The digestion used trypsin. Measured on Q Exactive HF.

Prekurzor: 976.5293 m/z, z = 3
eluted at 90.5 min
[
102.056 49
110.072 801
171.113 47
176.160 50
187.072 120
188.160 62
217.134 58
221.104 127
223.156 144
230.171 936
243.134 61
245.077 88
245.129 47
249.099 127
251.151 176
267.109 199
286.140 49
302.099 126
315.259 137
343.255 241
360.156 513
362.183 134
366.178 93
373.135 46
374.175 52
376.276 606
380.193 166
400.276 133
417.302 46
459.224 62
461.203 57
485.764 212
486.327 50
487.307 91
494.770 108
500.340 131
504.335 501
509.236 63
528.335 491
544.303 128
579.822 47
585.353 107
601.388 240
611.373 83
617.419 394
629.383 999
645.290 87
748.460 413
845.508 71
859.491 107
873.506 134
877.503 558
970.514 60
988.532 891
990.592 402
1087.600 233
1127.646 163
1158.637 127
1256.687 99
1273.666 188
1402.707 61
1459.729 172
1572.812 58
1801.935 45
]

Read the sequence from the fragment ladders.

From precursor m/z 976.5293 and charge 3+, the neutral mass comes to 2926.566 Da.

In the y series, reading runs from the C-terminus and begins at water plus a proton (19.018):
y1 376.276: +357.258 = K(+229.16)
y2 504.335: +128.059 = Q
y3 617.419: +113.084 = L/I
y4 748.460: +131.041 = M
y5 877.503: +129.043 = E
y6 990.592: +113.089 = L/I
y7 1127.646: +137.054 = H
y8 1256.687: +129.041 = E
Final y -> MH+: 1670.89 = a gap, left open

Reading the b ions from the N-terminus, with a proton (1.007) as the start:
b1 343.255: +342.248 = L/I with the terminal +229.16
b2 400.276: +57.021 = G
b3 528.335: +128.059 = Q
b4 629.383: +101.048 = T
b6 873.506: +244.123 = possibly F + P, or L/I + M (order not shown)
b7 988.532: +115.026 = D
b8 1087.600: +99.068 = V
b9 1158.637: +71.037 = A
b10 1273.666: +115.029 = D
b11 1402.707: +129.041 = E
b12 1459.729: +57.022 = G
b13 1572.812: +113.083 = L/I

The complement of y 1256.687 lies 99.08 from b 1572.812: V

These steps get as far as (tmt)-LGQT<244.123>DVADEGLVEHLEMLQK(tmt), leaving the gaps open. L is written for L/I.

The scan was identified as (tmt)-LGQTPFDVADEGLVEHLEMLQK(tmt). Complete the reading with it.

Gap 244.123 -> PF (244.121)
Calculated mass 2926.552 Da; observed 2926.566 Da.

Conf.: 99%
Labelled peaks:
629.383	b4
230.171	tag ion
988.532	b7
110.072	immonium H
376.276	y1
877.503	y5
360.156	internal-PFD
504.335	y2
528.335	b3
748.460	y4
990.592	y6
617.419	y3
343.255	b1
601.388	a4
1087.600	b8
267.109	internal-EH
1273.666	b10
251.151	internal-HL
1459.729	b12
380.193	internal-EHL
1127.646	y7
223.156	internal-HL-CO
315.259	a1
362.183	internal-EHL-H2O
873.506	b6
400.276	b2
500.340	a3
1158.637	b9
249.099	internal-EH-H2O
302.099	internal-DEG
187.072	internal-AD
859.491	y5-H2O
1256.687	y8
366.178	internal-VEH
487.307	y2-NH3
245.077	internal-DE
645.290	internal-PFDVAD
611.373	b4-H2O
845.508	a6
509.236	internal-EHLE
459.224	internal-PFDV
243.134	internal-LE
1402.707	b11
970.514	y15++
217.134	internal-PF-CO
1572.812	b13
461.203	internal-TPFD
374.175	internal-LEM
486.327	y2-H2O
102.056	immonium E
286.140	internal-DVA
171.113	internal-VA
245.129	internal-PF
373.135	internal-ADEG